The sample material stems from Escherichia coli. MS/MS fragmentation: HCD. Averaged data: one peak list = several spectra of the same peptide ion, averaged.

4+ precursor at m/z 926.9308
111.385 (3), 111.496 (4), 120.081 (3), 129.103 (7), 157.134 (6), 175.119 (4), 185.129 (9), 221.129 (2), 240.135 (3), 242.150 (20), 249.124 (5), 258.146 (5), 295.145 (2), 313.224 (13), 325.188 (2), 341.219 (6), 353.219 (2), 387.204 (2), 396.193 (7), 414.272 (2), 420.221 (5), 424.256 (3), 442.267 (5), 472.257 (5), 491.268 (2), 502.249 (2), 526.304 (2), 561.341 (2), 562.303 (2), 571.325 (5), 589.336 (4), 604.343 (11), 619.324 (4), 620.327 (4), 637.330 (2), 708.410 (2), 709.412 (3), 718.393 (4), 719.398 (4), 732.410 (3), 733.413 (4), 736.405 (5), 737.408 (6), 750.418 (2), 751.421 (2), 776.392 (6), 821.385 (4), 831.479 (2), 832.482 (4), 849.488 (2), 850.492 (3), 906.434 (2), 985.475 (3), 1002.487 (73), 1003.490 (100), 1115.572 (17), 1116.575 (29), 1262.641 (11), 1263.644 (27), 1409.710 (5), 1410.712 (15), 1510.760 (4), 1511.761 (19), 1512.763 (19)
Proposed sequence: IADELEAQSESILNANAQDVADAC[Carbamidomethyl]ANGLSEAMLDR - about even
Matched peaks:
a2	157.13
y1	175.12
b2	185.13
y7	821.39